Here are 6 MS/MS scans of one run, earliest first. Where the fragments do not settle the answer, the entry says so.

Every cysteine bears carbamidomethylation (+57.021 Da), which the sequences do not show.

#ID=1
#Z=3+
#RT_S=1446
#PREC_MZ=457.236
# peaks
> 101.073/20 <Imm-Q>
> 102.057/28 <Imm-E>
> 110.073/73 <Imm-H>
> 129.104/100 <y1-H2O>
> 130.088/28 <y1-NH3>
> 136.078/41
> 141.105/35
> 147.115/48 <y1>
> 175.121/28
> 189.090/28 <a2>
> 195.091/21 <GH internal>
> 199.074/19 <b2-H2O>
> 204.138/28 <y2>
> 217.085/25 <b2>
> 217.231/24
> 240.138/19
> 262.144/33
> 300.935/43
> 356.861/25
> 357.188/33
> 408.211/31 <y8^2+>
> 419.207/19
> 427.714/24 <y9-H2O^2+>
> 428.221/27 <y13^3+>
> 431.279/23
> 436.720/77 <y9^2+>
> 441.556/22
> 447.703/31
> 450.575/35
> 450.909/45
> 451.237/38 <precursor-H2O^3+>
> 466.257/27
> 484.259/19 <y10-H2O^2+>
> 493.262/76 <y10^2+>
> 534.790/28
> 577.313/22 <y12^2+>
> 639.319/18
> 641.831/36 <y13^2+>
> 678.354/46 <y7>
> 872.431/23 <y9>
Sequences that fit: {"SES[-18.0106]VIGHSQTGTGK": "80%", "another sequence or form": "20%"}

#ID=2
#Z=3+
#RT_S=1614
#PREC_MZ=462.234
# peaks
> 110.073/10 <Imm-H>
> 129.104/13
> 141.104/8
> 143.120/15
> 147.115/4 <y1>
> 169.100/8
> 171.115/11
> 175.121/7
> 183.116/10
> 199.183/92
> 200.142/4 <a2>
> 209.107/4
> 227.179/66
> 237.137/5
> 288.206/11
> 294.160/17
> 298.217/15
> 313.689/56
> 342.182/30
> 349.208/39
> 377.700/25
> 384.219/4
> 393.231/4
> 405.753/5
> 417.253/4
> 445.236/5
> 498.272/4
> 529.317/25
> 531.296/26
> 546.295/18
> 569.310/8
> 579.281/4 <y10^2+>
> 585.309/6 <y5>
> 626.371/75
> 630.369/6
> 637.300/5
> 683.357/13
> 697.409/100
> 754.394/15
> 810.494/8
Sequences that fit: {"QVSQDEIAHETK": "45%", "another sequence or form": "55%"}

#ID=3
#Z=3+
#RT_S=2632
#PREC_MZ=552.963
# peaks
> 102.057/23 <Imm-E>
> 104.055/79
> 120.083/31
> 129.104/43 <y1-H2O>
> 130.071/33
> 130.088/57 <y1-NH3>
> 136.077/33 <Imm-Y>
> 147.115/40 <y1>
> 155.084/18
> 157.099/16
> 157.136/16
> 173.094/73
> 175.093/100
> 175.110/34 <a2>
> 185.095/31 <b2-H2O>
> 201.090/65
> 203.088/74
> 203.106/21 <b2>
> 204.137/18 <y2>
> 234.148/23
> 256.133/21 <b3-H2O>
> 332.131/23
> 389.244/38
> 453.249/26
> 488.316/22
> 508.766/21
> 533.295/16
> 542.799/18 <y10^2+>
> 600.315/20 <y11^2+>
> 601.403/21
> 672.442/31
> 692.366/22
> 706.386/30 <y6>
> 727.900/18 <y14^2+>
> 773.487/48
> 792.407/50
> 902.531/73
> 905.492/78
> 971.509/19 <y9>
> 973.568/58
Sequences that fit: {"TTAAIDLGAHPEYLGK": "99%"}
Share of listed intensity explained: 29%
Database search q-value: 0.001

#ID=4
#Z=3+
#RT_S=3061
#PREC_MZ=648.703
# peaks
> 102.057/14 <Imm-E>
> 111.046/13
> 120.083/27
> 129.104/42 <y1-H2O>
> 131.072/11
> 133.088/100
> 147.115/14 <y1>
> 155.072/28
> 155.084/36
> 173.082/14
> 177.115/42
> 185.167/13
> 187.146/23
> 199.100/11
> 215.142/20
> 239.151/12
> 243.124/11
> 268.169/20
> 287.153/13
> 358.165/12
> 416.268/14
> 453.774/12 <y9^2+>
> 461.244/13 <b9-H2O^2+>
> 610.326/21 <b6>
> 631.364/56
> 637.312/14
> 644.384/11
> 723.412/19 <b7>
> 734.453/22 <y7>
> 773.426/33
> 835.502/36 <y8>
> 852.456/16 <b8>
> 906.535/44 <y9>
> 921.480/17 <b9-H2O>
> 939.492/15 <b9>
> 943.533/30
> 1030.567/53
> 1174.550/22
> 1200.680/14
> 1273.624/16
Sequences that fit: {"AN[-17.0265]KAELIESVATSTGLTKK": "35%", "another sequence or form": "65%"}

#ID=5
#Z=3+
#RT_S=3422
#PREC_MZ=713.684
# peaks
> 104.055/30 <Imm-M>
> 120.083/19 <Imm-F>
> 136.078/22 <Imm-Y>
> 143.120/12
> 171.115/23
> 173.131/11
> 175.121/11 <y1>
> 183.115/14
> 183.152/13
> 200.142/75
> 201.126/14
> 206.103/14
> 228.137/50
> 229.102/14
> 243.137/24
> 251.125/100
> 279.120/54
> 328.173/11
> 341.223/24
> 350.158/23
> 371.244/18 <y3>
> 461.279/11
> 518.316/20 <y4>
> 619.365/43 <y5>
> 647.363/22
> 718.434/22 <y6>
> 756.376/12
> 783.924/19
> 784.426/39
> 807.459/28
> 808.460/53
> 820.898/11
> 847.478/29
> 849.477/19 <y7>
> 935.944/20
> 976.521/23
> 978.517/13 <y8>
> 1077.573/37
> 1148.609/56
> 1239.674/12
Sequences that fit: {"FHYYEGYSLEMVTFPVR as its M+1 isotope": "90%"}
Share of listed intensity explained: 20%
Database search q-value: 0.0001

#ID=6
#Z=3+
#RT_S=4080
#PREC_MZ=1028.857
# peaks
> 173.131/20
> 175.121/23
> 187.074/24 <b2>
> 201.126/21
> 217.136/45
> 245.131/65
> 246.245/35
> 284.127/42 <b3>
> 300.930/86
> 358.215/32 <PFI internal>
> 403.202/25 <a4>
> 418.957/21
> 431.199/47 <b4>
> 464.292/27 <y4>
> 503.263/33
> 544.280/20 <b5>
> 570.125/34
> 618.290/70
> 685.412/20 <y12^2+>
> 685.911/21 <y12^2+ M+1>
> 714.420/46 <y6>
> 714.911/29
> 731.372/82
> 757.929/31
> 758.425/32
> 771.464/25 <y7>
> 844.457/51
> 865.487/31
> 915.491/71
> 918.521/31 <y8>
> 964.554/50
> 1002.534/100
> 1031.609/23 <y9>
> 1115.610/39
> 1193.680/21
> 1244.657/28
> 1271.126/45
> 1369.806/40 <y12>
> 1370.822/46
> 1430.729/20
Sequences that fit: {"DAPFISFNCADYAQNPQLLFGHIFGIK as its M+1 isotope": "35%", "DAPFISFNCADYAQN[+0.9840]PQLLFGHIFGIK": "25%", "DAPFISFN[+0.9840]CADYAQNPQLLFGHIFGIK": "20%", "DAPFISFNCADYAQ[+0.9840]NPQLLFGHIFGIK": "5%"}

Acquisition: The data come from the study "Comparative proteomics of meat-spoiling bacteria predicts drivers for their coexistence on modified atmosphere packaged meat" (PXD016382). Recorded for this sample: material: bacterial cells; medium: meat simulation medium; time: exponential growth phase. The sample was digested using trypsin. Peptides were fragmented with HCD and the spectra were recorded on Q Exactive HF-X.